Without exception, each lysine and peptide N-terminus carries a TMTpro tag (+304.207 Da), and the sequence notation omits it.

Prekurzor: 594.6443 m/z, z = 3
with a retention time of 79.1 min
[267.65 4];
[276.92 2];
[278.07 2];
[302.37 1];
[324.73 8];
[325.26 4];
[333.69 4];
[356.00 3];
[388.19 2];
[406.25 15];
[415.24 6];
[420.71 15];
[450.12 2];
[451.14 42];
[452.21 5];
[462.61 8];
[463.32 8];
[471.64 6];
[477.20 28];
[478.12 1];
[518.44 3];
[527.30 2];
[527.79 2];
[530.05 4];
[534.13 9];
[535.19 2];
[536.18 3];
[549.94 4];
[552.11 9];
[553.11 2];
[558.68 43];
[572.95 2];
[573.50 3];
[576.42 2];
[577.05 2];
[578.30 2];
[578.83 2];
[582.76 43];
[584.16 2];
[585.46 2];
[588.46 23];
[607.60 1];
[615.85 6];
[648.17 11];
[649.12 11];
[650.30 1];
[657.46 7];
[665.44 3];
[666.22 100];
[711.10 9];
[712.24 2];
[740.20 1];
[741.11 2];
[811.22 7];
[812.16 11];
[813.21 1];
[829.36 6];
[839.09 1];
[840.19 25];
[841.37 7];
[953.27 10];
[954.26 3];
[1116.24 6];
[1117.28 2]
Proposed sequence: DYQELM(diox)NTK - 90%
Matched intensity: 75%
Bonds covered: 6 of 8
From protein: Keratin, type II cytoskeletal 1 (KRT1, P04264)
Residues: 464-472
Protein's organism: Homo sapiens
Observed mass: 1780.911 Da
Explained peaks: {"y3": 666.22, "b6^2": 558.68, "y1": 451.14, "b5^2": 477.20, "b4": 840.19, "parent-18^3": 588.46, "b4^2": 420.71, "y4-18^2": 406.25, "y3-18": 648.17, "y4-17 or a4": 812.16, "b5": 953.27, "b3": 711.10, "y2": 552.11, "y2-18": 534.13, "y5-18^2": 462.61, "y4-18": 811.22, "b4+i": 841.37, "b6": 1116.24, "y4": 829.36, "b7^2": 615.85, "y5^2": 471.64, "y4^2": 415.24, "y1+i": 452.21, "y3^2": 333.69, "b5+i": 954.26, "y6^2": 536.18, "b6+i": 1117.28, "y2+i": 553.11, "b3+i": 712.24, "y2-18+i": 535.19}

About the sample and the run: Taxon: Bacillus phage SPO1. Conditions of this sample: material: phage-infected cell lysate; extract: soluble protein after heat treatment (PISA); multiplexed conditions: buffer control, 3′3′-cGAMP 200 µM, 3′3′-cGG 200 µM; heat gradient 48–58 °C. The protein sample was treated with trypsin for digestion. How were the spectra acquired? On Orbitrap Eclipse, using CID. Expect fragment mass errors of up to 0.5 m/z.